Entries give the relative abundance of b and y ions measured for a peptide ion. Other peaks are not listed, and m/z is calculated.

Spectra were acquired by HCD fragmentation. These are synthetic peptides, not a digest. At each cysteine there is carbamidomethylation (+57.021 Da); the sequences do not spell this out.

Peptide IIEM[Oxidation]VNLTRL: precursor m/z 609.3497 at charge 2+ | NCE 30
227.175	490	b2
288.203	110	y2
356.218	160	b3
389.251	240	y3
431.744	50	y7++
496.266	120	y8++
502.335	150	y4
503.253	90	b4
543.802	50	b9++
552.808	90	y9++
616.378	539	y5
715.446	370	y6
862.482	300	y7
991.524	999	y8
1104.608	160	y9

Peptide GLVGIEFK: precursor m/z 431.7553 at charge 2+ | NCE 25
147.113	30	y1
171.113	400	b2
270.181	100	b3
294.181	170	y2
327.203	30	b4
346.703	290	y6++
423.224	100	y3
536.308	100	y4
593.329	999	y5
692.398	869	y6

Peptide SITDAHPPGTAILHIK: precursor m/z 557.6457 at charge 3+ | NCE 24
201.123	120	b2
523.821	50	y10++
592.351	10	y11++
627.870	50	y12++
685.383	60	y13++
735.907	999	y14++
1046.636	50	y10

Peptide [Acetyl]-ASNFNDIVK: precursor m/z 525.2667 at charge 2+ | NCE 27
147.113	779	y1
201.087	180	b2
246.181	330	y2
315.130	150	b3
359.265	80	y3
425.227	90	y7++
462.198	90	b4
468.743	210	y8++
474.292	170	y4
588.335	599	y5
735.404	999	y6
849.446	380	y7
936.479	270	y8

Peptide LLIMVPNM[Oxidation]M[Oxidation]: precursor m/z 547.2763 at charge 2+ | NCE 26
166.053	190	y1
227.175	260	b2
313.089	70	y2
340.259	160	b3
427.132	50	y3
471.300	110	b4
524.184	999	y4
570.368	110	b5
623.253	130	y5
754.293	40	y6
867.377	70	y7

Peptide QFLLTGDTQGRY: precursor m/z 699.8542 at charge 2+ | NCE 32
182.081	130	y1
276.134	430	b2
338.182	20	y2
389.218	430	b3
395.204	110	y3
449.207	10	y8++
502.302	20	b4
523.262	60	y4
609.317	70	b11++
624.310	360	y5
739.337	110	y6
796.358	619	y7
897.406	999	y8
1010.490	549	y9
1123.574	430	y10
1270.643	40	y11

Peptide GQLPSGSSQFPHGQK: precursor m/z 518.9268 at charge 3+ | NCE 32
147.113	40	y1
186.087	999	b2
275.171	10	y2
283.656	20	y5++
299.171	130	b3
332.193	120	y3
464.735	10	y8++
469.252	60	y4
508.251	20	y9++
536.762	70	y10++
566.305	300	y5
580.278	150	y11++
628.805	679	y12++
685.347	90	y13++
713.373	100	y6
841.432	30	y7
928.464	60	y8
1015.496	30	y9
1072.517	100	y10
1159.549	140	y11

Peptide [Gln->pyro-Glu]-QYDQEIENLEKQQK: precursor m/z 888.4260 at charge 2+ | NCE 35
147.113	190	y1
275.103	430	b2
275.171	210	y2
390.130	999	b3
403.230	290	y3
444.251	30	y7++
508.772	30	y8++
518.188	649	b4
531.325	519	y4
565.314	50	y9++
629.836	30	y10++
647.231	909	b5
660.367	290	y5
693.865	30	y11++
751.378	20	y12++
760.315	110	b6
773.452	180	y6
887.495	300	y7
889.357	20	b7
1016.537	410	y8
1116.484	60	b9
1129.621	260	y9
1258.664	90	y10
1501.681	30	b12
1629.739	10	b13

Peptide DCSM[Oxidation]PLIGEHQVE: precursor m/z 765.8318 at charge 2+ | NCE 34
148.060	150	y1
247.129	70	y2
276.065	719	b2
363.097	559	b3
375.187	90	y3
510.132	190	b4
511.269	80	y9++
512.246	519	y4
584.787	20	y10++
607.185	20	b5
641.289	60	y5
642.771	20	b11++
698.310	589	y6
720.269	90	b6
811.394	320	y7
833.353	20	b7
924.479	110	y8
1021.531	999	y9
1168.567	30	y10
1255.599	50	y11

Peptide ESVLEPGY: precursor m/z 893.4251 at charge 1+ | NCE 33
182.081	80	y1
217.082	70	b2
239.103	190	y2
316.150	260	b3
336.155	999	y3
429.234	120	b4
465.198	20	y4
558.277	40	b5

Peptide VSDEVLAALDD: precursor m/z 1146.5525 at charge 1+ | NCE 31
187.108	30	b2
249.072	80	y2
302.135	120	b3
362.156	70	y3
431.177	999	b4
433.193	30	y4
530.246	310	b5
617.314	90	y6
643.330	200	b6
714.367	310	b7
785.404	220	b8
898.488	50	b9

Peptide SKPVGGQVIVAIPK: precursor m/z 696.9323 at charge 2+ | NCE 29
147.113	30	y1
216.134	180	b2
244.166	599	y2
357.250	30	y3
412.255	20	b4
428.287	40	y4
433.758	10	b9++
469.277	20	b5
483.293	20	b10++
518.811	20	b11++
527.355	30	y5
589.369	999	y12++
640.439	30	y6
653.416	30	y13++
739.508	30	y7
753.425	20	b8
866.509	20	b9
867.566	10	y8
924.588	30	y9
965.578	20	b10
981.609	190	y10
1036.615	60	b11
1080.678	50	y11
1149.699	120	b12
1177.730	210	y12

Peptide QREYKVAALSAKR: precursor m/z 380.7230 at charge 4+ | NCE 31
175.119	400	y1
187.629	70	y3++
231.145	180	y4++
285.167	80	b2
287.687	150	y5++
303.214	270	y2
315.206	40	y9+++
323.206	200	y6++
353.188	40	b5++
358.724	380	y7++
369.561	50	y10+++
374.251	450	y3
402.722	80	b6++
408.259	200	y8++
414.210	240	b3
438.240	110	b7++
461.283	999	y4
472.306	50	y9++
473.759	140	b8++
530.301	20	b9++
574.367	270	y5
577.273	210	b4
645.404	220	y6
705.368	180	b5
716.441	190	y7
815.510	30	y8